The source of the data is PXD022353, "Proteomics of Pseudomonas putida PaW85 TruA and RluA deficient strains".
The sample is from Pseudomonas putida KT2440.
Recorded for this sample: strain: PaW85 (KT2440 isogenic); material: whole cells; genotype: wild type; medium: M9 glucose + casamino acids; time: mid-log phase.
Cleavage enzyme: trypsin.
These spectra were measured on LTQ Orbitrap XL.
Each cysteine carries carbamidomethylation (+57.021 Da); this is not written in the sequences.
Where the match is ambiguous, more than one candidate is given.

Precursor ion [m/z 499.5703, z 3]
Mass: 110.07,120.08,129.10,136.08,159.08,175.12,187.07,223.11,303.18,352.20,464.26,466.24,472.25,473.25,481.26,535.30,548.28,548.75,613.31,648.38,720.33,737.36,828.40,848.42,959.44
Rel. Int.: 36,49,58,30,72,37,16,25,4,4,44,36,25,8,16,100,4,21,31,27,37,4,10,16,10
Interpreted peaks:
175.12	y1
303.18	y2
466.24	y3
613.31	y4
828.40	y6
959.44	y7
548.75	y8++
187.07	b2
159.08	a2
352.20	int. TLH
110.07	imm. H
120.08	imm. F
136.08	imm. Y
Suggested sequence: DATLHMSQFYQR
Probability: 0.99
Molecular formula: C65H97N19O20S; Error: +0.8 ppm; Cleavages seen: 8 of 11; Protein match: Phosphate transporter (pitB, Q88N43); Order taken from the database: D1-A2, T3-L4, S7-Q8
Another precursor seems to contribute: YRLDGDKLAAFAR, charge 3, m/z 499.27; its peaks: y4 464.26, y5 535.30, b4 548.28, y6 648.38, b6 720.33, b7 848.42